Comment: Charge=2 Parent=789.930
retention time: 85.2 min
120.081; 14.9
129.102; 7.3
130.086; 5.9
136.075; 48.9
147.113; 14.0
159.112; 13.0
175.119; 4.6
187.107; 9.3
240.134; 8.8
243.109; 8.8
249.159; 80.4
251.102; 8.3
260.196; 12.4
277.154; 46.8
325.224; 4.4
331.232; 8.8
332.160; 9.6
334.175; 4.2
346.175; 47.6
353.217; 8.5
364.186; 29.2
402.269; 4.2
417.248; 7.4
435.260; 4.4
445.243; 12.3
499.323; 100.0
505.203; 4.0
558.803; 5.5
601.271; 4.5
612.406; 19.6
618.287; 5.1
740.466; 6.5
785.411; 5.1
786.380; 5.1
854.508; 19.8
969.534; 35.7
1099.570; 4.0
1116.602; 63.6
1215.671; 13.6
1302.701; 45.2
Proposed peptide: IYSVFDNQLPAALK - secure, 99%
Modified residues: none | Formula: C74H115N17O21 | Intensity explained: 93% | Bonds covered: 12 of 13 | Order taken from the database: I1-Y2
Interpreted peaks:
  120.081 imm F
  129.102 y1-H2O
  130.086 y1-NH3
  136.075 imm Y
  147.113 y1
  159.112 int SV-CO
  187.107 int SV
  240.134 int PAA
  243.109 int NQ
  249.159 a2
  251.102 int YS
  260.196 y2
  277.154 b2
  331.232 y3
  334.175 int SVF
  346.175 b3-H2O
  353.217 int LPAA
  364.186 b3
  402.269 y4
  445.243 b4-H2O
  499.323 y5
  505.203 int FDNQ
  558.803 y10 2+
  612.406 y6
  740.466 y7
  854.508 y8
  969.534 y9
  1099.570 y10-NH3
  1116.602 y10
  1215.671 y11
  1302.701 y12

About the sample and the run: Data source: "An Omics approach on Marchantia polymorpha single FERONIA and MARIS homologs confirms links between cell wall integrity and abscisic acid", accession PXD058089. Sample: Marchantia polymorpha. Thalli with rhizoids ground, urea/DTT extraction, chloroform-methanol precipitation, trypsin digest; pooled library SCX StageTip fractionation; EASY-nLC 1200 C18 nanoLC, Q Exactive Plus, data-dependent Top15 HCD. Conditions of this sample: run type: fraction series; material: thallus with rhizoids; pooled conditions: Tak-1, Tak-2, Mpfer-1, Mpmri-1; extract: strong cation exchange fractionation; fraction: SCX fraction 8. Digest: trypsin. Spectra were acquired by HCD fragmentation; the instrument was Q Exactive Plus.